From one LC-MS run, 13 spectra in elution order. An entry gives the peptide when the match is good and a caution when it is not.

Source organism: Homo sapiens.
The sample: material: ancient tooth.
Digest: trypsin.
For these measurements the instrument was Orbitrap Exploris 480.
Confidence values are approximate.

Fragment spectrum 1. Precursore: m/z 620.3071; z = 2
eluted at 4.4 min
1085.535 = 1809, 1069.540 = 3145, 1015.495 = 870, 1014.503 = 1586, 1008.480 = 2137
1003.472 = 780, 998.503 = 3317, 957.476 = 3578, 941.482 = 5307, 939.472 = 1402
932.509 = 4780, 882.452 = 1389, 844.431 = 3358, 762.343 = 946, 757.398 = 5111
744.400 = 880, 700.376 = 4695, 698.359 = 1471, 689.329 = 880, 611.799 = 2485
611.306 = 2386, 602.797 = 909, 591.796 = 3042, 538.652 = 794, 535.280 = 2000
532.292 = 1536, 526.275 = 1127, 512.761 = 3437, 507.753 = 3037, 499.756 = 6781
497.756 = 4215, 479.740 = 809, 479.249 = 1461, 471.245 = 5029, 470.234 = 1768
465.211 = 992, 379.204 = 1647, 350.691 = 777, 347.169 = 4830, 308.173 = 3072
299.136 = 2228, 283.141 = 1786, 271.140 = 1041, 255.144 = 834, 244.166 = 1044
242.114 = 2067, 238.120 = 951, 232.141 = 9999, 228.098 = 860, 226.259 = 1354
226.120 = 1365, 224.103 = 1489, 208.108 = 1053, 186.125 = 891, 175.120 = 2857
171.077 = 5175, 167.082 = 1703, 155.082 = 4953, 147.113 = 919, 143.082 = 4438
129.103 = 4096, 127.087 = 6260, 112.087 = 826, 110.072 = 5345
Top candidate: GP(ox)AGPSGPAGKDGR
Reliability: medium
Interpreted peaks: 232.141 y2+ | 499.756 y11++ | 127.087 int. GP-CO | 941.482 y10+ | 171.077 b2+ | 757.398 y8+ | 471.245 y10++ | 155.082 int. GP | 347.169 y3+ | 700.376 y7+ | 143.082 a2+ | 844.431 y9+ | 998.503 y11+ | 1069.540 y12+ | 591.796 y13++ | 175.120 y1+ | 611.799 prec-NH3++ | 611.306 prec-H2O++ | 299.136 b4+ | 1008.480 b12+ | 242.114 b3+ | 535.280 y12++ | 283.141 int. GPAG | 379.204 y8++ | 532.292 y5+ | 224.103 b3-H2O+ | 226.120 int. AGP | 526.275 y12-H2O++ | 271.140 a4+ | 465.211 b6-H2O+ | 186.125 int. GK | 112.087 immonium R-NH3 | 350.691 y7++

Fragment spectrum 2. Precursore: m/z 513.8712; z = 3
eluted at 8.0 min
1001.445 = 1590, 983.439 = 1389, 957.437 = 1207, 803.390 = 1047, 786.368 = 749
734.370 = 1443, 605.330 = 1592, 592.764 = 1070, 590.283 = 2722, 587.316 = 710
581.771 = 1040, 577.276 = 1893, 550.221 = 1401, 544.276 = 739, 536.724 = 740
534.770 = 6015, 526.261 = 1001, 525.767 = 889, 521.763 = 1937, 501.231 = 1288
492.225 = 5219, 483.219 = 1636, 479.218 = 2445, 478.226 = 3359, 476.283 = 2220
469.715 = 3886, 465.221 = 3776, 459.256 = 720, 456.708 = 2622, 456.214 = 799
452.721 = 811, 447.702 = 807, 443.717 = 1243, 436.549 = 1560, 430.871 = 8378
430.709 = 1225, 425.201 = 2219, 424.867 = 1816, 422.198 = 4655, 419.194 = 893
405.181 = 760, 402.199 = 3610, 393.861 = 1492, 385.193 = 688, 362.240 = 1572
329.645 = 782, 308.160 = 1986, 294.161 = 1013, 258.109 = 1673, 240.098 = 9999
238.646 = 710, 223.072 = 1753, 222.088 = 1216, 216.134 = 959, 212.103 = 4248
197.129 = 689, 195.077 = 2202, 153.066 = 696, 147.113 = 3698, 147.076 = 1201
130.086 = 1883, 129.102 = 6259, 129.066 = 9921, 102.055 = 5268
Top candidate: EQLS(ph)TS(ph)EENSKK
Reliability: fairly high
Interpreted peaks: 240.098 b2-H2O+ | 129.102 y1-H2O+ | 102.055 a1+ | 147.113 y1+ | 402.199 y7-H3PO4++ | 476.283 y4+ | 130.086 y1-NH3+ | 258.109 b2+ | 605.330 y5+ | 362.240 y3+ | 734.370 y6+ | 592.764 y10-H3PO4++ | 803.390 y7-H3PO4+ | 294.161 y5-H2O++ | 452.721 y8-H3PO4++ | 459.256 y4-NH3+ | 238.646 y4++ | 587.316 y5-H2O+

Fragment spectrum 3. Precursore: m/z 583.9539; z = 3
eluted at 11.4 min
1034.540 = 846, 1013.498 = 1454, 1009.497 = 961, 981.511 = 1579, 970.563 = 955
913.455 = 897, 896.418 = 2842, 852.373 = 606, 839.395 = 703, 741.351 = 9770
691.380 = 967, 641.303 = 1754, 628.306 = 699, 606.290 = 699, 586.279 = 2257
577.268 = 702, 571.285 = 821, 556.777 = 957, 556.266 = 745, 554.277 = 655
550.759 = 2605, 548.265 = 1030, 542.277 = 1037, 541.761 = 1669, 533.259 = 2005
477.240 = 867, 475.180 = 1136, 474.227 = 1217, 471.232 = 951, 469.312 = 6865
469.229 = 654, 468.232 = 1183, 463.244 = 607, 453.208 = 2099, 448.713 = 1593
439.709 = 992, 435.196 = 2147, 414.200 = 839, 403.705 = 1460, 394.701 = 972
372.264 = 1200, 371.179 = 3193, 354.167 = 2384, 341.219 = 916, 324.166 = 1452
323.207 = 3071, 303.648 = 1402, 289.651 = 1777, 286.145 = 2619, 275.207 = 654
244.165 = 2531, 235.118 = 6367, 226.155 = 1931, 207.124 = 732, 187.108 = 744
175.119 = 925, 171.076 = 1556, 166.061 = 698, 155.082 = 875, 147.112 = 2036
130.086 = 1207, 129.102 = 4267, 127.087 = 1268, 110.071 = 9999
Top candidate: GARGEP(ox)GPTGLP(ox)GPP(ox)GER
Reliability: low
Interpreted peaks: 741.351 y7+ | 371.179 y7++ | 896.418 b10+ | 286.145 y5++ | 641.303 b7+ | 448.713 b10++ | 981.511 a11+ | 474.227 y4+ | 439.709 b10-H2O++ | 1009.497 b11+ | 471.232 b5+ | 175.119 y1+ | 571.285 y5+ | 839.395 b9+ | 628.306 y6+

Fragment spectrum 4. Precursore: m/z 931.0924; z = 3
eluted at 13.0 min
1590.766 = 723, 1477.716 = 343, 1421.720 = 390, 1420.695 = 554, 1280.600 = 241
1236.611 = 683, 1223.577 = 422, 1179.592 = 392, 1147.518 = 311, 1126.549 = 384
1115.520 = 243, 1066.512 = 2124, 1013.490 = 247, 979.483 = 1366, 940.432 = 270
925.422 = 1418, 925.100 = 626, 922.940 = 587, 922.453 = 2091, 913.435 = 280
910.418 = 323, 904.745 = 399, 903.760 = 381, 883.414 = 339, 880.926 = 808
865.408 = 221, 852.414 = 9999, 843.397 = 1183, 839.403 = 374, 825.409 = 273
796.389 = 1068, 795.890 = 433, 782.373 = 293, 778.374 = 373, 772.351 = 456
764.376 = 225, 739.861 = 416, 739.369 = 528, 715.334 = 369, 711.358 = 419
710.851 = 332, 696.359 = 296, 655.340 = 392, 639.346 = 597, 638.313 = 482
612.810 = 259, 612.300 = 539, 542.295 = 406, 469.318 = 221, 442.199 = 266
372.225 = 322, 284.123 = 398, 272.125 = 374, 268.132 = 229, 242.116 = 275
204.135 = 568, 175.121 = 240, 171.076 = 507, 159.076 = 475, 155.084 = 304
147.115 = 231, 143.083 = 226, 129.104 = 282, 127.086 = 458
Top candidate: QGPSGASGERGP(ox)P(ox)GPM(ox)GPP(ox)GLAGPP(ox)GESGR
Reliability: very low
Not ruled out: QGPSGASGERGPP(ox)GP(ox)M(ox)GPP(ox)GLAGPP(ox)GESGR - very low; QGPSGASGERGP(ox)P(ox)GP(ox)MGPP(ox)GLAGPP(ox)GESGR - very low
These differ only in where the modification sits.
Interpreted peaks, taking the likeliest candidate: 925.422 prec-NH3+++ | 843.397 y9+ | 925.100 prec-H2O+++ | 612.300 y13++ | 772.351 y8+ | 1223.577 y13+ | 284.123 int. GP(ox)P(ox) | 1126.549 y12+ | 715.334 y7+ | 1147.518 y24++ | 782.373 y17-H2O++ | 1013.490 y11+ | 1115.520 y24-CH4SO++ | 1280.600 y14+ | 175.121 y1+

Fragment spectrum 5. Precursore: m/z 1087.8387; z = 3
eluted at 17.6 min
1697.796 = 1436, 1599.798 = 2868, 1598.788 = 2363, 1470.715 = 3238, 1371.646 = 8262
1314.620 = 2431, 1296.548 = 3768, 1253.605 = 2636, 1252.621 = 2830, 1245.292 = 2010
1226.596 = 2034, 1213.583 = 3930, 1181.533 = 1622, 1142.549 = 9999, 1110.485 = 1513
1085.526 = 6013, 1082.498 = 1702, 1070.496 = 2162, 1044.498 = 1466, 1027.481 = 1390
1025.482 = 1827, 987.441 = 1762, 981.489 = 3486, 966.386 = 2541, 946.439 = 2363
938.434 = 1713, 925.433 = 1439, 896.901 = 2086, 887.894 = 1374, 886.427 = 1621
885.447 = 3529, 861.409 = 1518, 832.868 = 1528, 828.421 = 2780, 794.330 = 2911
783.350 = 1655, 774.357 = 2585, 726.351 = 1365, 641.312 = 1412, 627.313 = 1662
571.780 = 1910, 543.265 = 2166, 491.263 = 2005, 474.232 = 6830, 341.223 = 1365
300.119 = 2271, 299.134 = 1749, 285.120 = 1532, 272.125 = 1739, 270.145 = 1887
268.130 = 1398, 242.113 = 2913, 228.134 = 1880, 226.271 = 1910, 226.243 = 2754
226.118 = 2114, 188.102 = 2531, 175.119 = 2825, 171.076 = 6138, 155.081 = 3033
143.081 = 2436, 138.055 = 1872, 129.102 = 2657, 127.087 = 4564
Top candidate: GPSGP(ox)P(ox)GP(ox)DGNKGEP(ox)GVVGAVGTAGP(ox)SGPSGLP(ox)GER
Reliability: very low
Interpreted peaks: 1142.549 y12+ | 1371.646 y15+ | 474.232 y4+ | 171.076 int. GP(ox) | 1085.526 y11+ | 127.087 a2+ | 1213.583 y13+ | 885.447 y9+ | 1470.715 y16+ | 155.081 b2+ | 242.113 b3+ | 1599.798 y18+ isotope | 175.119 y1+ | 828.421 y8+ | 143.081 int. GP(ox)-CO | 1314.620 y14+ | 1598.788 y18+ | 300.119 int. GEP(ox) | 543.265 y11++ | 1226.596 y27++ | 571.780 y12++ | 270.145 int. P(ox)GV | 228.134 int. VGA | 299.134 b4+ | 627.313 y6-NH3+ | 887.894 b20-NH3++

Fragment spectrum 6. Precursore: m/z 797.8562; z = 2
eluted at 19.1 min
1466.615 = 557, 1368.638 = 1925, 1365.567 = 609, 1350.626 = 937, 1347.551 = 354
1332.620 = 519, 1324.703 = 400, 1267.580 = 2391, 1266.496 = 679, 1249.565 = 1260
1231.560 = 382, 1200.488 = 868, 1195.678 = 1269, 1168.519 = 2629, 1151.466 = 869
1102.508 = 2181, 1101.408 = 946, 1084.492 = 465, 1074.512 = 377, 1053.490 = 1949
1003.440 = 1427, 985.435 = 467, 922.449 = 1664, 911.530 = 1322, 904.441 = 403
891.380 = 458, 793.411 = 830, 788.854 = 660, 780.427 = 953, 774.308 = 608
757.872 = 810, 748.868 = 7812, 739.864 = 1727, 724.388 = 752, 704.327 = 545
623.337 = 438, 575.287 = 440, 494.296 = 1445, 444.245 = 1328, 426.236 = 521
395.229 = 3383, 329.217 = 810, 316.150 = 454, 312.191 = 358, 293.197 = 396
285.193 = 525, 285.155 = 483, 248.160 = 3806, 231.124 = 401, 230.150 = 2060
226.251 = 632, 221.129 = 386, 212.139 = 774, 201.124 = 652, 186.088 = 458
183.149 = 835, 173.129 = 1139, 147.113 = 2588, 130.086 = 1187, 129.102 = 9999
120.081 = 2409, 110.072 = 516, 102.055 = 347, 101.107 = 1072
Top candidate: KTVDMES(ph)TEVFTK
Reliability: high
Interpreted peaks: 129.102 y1-H2O+ | 748.868 prec-H3PO4++ | 248.160 y2+ | 395.229 y3+ | 1168.519 y10-H3PO4+ | 147.113 y1+ | 120.081 immonium F | 1267.580 y11-H3PO4+ | 1102.508 b10-H3PO4+ | 230.150 b2+ | 1053.490 y9-H3PO4+ | 1368.638 y12-H3PO4+ | 922.449 y8-H3PO4+ | 494.296 y4+ | 1003.440 b9-H3PO4+ | 444.245 b4+ | 1249.565 b11-H3PO4+ | 130.086 y1-NH3+ | 173.129 int. TV-CO | 101.107 a1+ | 1101.408 b9+ | 1350.626 b12-H3PO4+ | 1151.466 y9+ | 1200.488 b10+ | 793.411 y7-H3PO4+ | 329.217 b3+ | 212.139 b2-H2O+ | 724.388 y6+ | 1266.496 y10+ | 788.854 prec-H2O++ | 201.124 int. TV | 1365.567 y11+ | 1466.615 y12+ | 704.327 b6+ | 426.236 b4-H2O+ | 891.380 y7+ | 316.150 int. TVD | 575.287 b5+ | 623.337 y5+ | 312.191 b3-NH3+ | 1347.551 b11+ | 102.055 immonium E

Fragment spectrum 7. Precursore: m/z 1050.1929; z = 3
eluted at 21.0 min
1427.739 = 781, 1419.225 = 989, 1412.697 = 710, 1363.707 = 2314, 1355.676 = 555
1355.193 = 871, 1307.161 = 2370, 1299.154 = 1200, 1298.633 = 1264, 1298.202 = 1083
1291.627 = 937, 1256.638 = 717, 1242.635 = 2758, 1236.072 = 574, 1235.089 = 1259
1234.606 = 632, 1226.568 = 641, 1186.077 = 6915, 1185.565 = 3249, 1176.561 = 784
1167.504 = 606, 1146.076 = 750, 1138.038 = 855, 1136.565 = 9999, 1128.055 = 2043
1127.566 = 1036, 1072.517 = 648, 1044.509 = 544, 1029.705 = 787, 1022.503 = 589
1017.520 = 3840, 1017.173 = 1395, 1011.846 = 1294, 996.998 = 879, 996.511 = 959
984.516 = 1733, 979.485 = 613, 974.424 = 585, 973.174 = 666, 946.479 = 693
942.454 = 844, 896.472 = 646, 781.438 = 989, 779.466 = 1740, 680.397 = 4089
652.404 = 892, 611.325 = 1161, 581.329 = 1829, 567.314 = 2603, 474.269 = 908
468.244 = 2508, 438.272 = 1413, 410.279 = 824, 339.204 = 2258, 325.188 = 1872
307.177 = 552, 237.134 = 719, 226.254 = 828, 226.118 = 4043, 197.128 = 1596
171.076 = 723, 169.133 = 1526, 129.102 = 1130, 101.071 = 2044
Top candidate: VPQLEIVPNS(ph)AEERLHSMKEGIHAQQK
Reliability: fairly high
Interpreted peaks: 1136.565 y20-H3PO4++ | 1186.077 y20++ isotope | 680.397 b6+ | 226.118 int. PQ | 1017.520 prec-H3PO4+++ | 1185.565 y20++ | 1242.635 y22-H3PO4++ | 567.314 b5+ | 468.244 int. PQLE | 1307.161 y23-H3PO4++ | 1363.707 y24-H3PO4++ | 339.204 int. PQL | 101.071 immonium Q | 325.188 b3+ | 581.329 int. PQLEI | 779.466 b7+ | 197.128 b2+ | 169.133 a2+ | 438.272 b4+ | 1017.173 y26+++ | 1235.089 y21++ | 611.325 y5+ | 129.102 y1-H2O+ | 781.438 y7+ | 996.511 y17++ | 1291.627 y22++ | 474.269 y4+ | 652.404 a6+ | 410.279 a4+ | 1176.561 y20-H2O++ | 1427.739 y25-H3PO4++ | 1256.638 y11+ | 1412.697 y24++ | 896.472 y15++ | 1226.568 y21-NH3++ | 307.177 b3-H2O+ | 1044.509 prec-NH3+++

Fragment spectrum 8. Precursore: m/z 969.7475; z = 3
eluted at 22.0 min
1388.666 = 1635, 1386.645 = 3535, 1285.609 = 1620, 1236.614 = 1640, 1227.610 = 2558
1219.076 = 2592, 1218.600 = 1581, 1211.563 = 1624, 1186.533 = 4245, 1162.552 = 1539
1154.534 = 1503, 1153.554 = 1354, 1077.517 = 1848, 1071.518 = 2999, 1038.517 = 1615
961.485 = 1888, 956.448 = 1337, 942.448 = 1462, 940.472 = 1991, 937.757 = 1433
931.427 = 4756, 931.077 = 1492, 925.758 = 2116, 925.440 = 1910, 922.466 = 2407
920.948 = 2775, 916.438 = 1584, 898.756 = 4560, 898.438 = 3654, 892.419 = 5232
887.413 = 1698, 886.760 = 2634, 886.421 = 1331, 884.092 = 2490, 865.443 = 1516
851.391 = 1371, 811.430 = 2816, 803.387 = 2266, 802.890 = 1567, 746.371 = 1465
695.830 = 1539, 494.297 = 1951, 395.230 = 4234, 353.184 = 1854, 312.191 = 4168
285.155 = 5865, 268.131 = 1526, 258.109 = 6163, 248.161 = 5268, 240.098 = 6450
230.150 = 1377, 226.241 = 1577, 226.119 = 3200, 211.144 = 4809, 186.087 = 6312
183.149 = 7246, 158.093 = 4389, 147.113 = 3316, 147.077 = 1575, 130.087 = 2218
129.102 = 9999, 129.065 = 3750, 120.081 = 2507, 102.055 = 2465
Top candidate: EQLS(ph)TS(ph)EENSKKTVDMESTEVFTK
Reliability: low
Not ruled out: EQLS(ph)T(ph)SEENSKKTVDMESTEVFTK - very low; EQLST(ph)S(ph)EENSKKTVDMESTEVFTK - very low
These differ only in where the modification sits.
Interpreted peaks, taking the likeliest candidate: 129.102 y1-H2O+ | 240.098 b2-H2O+ | 258.109 b2+ | 248.161 y2+ | 1186.533 y10+ | 395.230 y3+ | 1386.645 y12+ | 147.113 y1+ | 1071.518 y9+ | 811.430 y7+ | 120.081 immonium F | 102.055 a1+ | 922.466 y16++ | 130.087 y1-NH3+ | 940.472 y8+ | 494.297 y4+ | 353.184 b3-H2O+ | 1285.609 y11+ | 865.443 y15++ | 230.150 y2-H2O+

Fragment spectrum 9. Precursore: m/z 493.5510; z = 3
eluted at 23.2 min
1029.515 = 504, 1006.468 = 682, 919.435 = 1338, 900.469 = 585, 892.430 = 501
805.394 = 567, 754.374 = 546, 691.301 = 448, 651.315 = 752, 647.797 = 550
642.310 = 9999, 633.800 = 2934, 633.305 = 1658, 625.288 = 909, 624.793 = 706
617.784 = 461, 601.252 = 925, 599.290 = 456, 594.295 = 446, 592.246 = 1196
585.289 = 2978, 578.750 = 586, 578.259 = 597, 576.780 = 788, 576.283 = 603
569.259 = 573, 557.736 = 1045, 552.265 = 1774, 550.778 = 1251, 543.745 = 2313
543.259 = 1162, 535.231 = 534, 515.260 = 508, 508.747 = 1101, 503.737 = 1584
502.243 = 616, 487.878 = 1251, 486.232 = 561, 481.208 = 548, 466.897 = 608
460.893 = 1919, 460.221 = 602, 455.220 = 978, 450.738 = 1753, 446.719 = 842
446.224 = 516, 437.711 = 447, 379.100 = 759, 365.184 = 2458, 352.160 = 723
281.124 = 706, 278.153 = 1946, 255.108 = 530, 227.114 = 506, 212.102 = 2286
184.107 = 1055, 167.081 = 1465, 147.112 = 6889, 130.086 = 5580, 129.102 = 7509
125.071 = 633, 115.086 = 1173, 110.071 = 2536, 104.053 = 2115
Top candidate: PNS(ph)AEERLHSMK
Reliability: high
Interpreted peaks: 642.310 y11-H3PO4++ | 129.102 y1-H2O+ | 147.112 y1+ | 130.086 y1-NH3+ | 585.289 y10-H3PO4++ | 110.071 immonium H | 365.184 y3+ | 212.102 b2+ | 104.053 immonium M | 278.153 y2+ | 460.893 prec-H3PO4+++ | 552.265 b10-H3PO4++ | 450.738 y7++ | 487.878 prec-NH3+++ | 550.778 y9++ | 592.246 b10-H2O++ | 508.747 b9-H3PO4++ | 184.107 a2+ | 557.736 b9++ | 601.252 b10++ | 379.100 b3+ | 352.160 b4-H3PO4+ | 281.124 b3-H3PO4+ | 502.243 y4+ | 900.469 y7+ | 486.232 int. AEER | 481.208 b5-H3PO4+ | 515.260 y8++ | 1029.515 y8+ | 617.784 b11-H3PO4++ | 691.301 y11++

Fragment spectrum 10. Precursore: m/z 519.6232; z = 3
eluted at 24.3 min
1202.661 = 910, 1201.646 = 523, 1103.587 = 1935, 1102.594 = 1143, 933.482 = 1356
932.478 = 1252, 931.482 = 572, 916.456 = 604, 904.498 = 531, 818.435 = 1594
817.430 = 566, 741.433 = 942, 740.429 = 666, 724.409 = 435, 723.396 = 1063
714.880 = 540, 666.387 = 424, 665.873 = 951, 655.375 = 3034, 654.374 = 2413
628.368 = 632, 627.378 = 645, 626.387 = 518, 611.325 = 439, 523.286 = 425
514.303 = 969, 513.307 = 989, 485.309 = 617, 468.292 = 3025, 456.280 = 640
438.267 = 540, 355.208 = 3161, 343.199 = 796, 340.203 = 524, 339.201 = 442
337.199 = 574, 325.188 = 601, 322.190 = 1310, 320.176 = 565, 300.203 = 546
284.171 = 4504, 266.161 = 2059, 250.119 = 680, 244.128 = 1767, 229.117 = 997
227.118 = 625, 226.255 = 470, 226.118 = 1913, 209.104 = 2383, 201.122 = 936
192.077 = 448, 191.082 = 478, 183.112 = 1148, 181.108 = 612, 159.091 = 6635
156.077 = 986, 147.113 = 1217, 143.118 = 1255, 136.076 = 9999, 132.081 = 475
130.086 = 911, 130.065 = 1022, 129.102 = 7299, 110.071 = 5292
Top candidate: LDKVGINYWLAHK
Reliability: high
Interpreted peaks: 136.076 immonium Y | 129.102 y1-H2O+ | 159.091 immonium W | 110.071 immonium H | 284.171 y2+ | 355.208 y3+ | 468.292 y4+ | 654.374 y5+ | 209.104 int. AH | 266.161 y2-H2O+ | 244.128 int. DK | 322.190 int. LAH | 147.113 y1+ | 723.396 b7-NH3+ | 229.117 b2+ | 513.307 b5+ | 201.122 a2+ | 130.086 y1-NH3+ | 1202.661 b10+ | 343.199 int. DKV | 740.429 b7+ | 456.280 b4+ | 485.309 a5+ | 181.108 int. AH-CO | 337.199 y3-H2O+ | 931.482 y7+ | 817.430 y6+ | 438.267 b4-H2O+ | 626.387 b6+ | 339.201 b3-H2O+

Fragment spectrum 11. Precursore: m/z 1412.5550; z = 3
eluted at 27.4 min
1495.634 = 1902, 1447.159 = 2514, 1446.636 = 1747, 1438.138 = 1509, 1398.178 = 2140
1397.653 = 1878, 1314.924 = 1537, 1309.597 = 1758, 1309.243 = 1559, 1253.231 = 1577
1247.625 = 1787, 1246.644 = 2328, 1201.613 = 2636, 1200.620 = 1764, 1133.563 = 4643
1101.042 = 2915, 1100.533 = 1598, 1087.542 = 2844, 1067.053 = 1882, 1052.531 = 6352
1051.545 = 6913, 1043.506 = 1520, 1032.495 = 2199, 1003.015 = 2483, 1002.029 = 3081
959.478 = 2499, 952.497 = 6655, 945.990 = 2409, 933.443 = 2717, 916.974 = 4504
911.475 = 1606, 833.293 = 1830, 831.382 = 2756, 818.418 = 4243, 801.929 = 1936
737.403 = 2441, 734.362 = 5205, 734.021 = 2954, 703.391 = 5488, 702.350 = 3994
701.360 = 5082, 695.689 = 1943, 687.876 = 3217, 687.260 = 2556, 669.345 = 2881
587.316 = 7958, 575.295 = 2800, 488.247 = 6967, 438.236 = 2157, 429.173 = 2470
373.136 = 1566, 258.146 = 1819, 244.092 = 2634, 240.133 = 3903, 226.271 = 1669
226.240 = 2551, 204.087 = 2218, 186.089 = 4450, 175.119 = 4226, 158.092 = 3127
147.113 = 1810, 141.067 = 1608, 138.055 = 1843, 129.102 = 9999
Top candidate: NANEEEYS(ph)IGS(ph)S(ph)S(ph)EESAEVATEEVKITVDDKHYQK
Reliability: very low
Not ruled out: NANEEEYS(ph)IGS(ph)S(ph)SEES(ph)AEVATEEVKITVDDKHYQK - very low; NANEEEYS(ph)IGS(ph)SS(ph)EES(ph)AEVATEEVKITVDDKHYQK - very low; NANEEEYS(ph)IGSS(ph)S(ph)EES(ph)AEVATEEVKITVDDKHYQK - very low
These differ only in where the modification sits.
Interpreted peaks, taking the likeliest candidate: 129.102 y1-H2O+ | 952.497 y16++ | 703.391 y5+ | 1133.563 y9+ | 916.974 y15++ | 186.089 b2+ | 818.418 y6+ | 687.876 y11++ | 158.092 a2+ | 1002.029 y17++ | 575.295 y4+ | 933.443 y7+ | 687.260 b6+ | 429.173 b4+ | 737.403 y12++ | 1246.644 y10+ | 438.236 y3+ | 801.929 y13++ | 833.293 b7-NH3+ | 258.146 y2-NH3+ | 147.113 y1+ | 373.136 int. NEE

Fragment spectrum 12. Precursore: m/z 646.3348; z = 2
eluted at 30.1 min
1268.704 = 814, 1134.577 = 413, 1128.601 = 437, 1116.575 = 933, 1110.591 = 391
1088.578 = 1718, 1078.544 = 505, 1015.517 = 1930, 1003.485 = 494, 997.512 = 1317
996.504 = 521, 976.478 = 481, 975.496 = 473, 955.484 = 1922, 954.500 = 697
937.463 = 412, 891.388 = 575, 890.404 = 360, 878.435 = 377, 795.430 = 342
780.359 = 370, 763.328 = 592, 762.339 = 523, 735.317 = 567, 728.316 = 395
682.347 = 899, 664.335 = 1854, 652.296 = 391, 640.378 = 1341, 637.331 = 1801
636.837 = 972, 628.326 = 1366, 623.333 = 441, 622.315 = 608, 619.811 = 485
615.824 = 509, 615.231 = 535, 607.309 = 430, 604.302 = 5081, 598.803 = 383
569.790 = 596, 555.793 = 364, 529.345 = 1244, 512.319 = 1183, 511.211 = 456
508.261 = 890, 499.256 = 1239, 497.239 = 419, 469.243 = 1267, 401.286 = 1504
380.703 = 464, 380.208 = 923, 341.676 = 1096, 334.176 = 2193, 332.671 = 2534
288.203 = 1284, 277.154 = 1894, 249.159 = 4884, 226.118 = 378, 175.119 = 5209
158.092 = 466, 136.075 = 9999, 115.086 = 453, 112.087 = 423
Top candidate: YLGYLEQLLR with an aluminium ion in place of three protons (+23.958 Da); the site is not settled
Reliability: fairly high
Interpreted peaks: 136.075 immonium Y | 175.119 y1+ | 249.159 a2+ | 332.671 y5-H2O++ | 334.176 b3+ | 1015.517 y8+ | 277.154 b2+ | 664.335 y5-H2O+ | 637.331 prec-H2O++ | 401.286 y3+ | 997.512 y8-H2O+ | 288.203 y2+ | 469.243 a4+ | 529.345 y4+ | 499.256 y8-H2O++ | 512.319 y4-NH3+ | 341.676 y5++ | 682.347 y5+ | 508.261 y8++ | 763.328 b6+ | 891.388 b7+ | 158.092 y1-NH3+ | 1128.601 y9+ | 112.087 immonium R-NH3 | 497.239 b4+ | 1110.591 y9-H2O+ | 555.793 y9-H2O++ | 795.430 y6+

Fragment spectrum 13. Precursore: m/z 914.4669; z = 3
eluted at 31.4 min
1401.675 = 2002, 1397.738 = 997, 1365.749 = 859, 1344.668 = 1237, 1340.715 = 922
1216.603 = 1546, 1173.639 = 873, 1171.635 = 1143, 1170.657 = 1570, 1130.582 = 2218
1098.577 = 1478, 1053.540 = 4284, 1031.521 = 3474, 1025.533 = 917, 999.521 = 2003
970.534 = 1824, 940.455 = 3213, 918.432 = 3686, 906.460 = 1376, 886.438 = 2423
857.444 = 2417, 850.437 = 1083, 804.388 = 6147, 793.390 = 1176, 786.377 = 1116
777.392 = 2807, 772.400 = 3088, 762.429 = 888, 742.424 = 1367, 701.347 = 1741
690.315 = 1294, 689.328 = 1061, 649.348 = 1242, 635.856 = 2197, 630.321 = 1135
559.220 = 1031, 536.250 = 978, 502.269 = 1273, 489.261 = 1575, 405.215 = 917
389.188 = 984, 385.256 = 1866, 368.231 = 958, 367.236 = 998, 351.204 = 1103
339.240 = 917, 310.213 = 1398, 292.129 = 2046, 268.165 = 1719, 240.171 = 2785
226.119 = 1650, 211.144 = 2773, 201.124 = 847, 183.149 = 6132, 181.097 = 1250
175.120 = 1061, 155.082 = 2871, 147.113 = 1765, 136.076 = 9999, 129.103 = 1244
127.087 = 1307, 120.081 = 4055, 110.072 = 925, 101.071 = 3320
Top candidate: FPQYLQYLYQGPIVLNPW(diox)DQVK
Reliability: fairly high
Interpreted peaks: 136.076 immonium Y | 804.388 y6+ | 183.149 int. PI-CO | 1053.540 b8+ | 120.081 immonium F | 918.432 y7+ | 1031.521 y8+ | 101.071 immonium Q | 940.455 b7+ | 155.082 int. GP | 777.392 b6+ | 211.144 int. PI | 1130.582 y9+ | 292.129 int. QY | 1401.675 b11+ | 147.113 y1+ | 268.165 int. GPI | 226.119 int. PQ | 489.261 y4+ | 1216.603 b9+ | 310.213 int. PIV | 127.087 int. GP-CO | 690.315 y5-NH3+ | 502.269 int. PQYL | 129.103 y1-H2O+ | 1344.668 b10+ | 793.390 int. PQYLQY | 630.321 int. PQYLQ | 786.377 y6-H2O+ | 689.328 y5-H2O+ | 367.236 int. GPIV | 1397.738 y12+ | 536.250 b4+ | 1340.715 y11+ | 405.215 int. QYL